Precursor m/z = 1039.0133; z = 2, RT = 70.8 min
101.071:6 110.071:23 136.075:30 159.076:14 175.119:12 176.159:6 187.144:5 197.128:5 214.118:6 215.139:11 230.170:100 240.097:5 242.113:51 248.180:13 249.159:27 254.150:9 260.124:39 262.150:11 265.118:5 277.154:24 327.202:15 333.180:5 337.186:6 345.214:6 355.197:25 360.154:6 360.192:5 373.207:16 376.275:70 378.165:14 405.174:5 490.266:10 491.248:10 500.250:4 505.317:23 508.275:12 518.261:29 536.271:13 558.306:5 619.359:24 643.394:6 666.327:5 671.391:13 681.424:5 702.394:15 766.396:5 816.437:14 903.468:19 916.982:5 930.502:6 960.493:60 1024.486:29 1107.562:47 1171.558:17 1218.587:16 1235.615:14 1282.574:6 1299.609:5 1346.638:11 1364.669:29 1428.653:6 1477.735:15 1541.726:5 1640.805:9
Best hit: TGTLYIEQFGSNM(ox)NEK(tmt) (very strong)
PTMs: oxidation on M13 and a TMT 6/10/11-plex tag on K16; Chemical formula: C87[13C]4H142N21[15N]O31S; Calculated mass: 2076.0037 Da; From protein: Heat shock protein 101 (PF3D7_1116800, Q8IIJ8); Species: Plasmodium falciparum
Marked peaks: 376.275: y1, 505.317: y2, 619.359: y3, 766.396: y4, 1024.486: y7, 1171.558: y8, 1299.609: y9, 1428.653: y10, 159.076: b2, 260.124: b3, 373.207: b4, 536.271: b5, 702.394: y4-CH4SO, 816.437: y5-CH4SO, 903.468: y6-CH4SO, 960.493: y7-CH4SO, 1107.562: y8-CH4SO, 1235.615: y9-CH4SO, 1364.669: y10-CH4SO, 1477.735: y11-CH4SO, 1640.805: y12-CH4SO, 242.113: b3-H2O, 355.197: b4-H2O, 518.261: b5-H2O, 345.214: a4, 508.275: a5, 405.174: internal-EQF, 101.071: immonium Q, 136.075: immonium Y, 230.170: tag ion

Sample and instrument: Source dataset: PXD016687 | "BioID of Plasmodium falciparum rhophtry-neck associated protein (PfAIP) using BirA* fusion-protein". Origin (species): Plasmodium falciparum. Experimental condition: material: schizont-infected erythrocytes; genotype: PfAIP-2xFKBP-GFP with mCherry-FRB-BirA* ligase; extract: streptavidin enrichment of biotinylated proteins; method: TMT labelling, nanoLC-MS/MS Q Exactive Plus, positive DDA; mixed samples: rapalog-treated and untreated. Proteolysis was carried out with trypsin.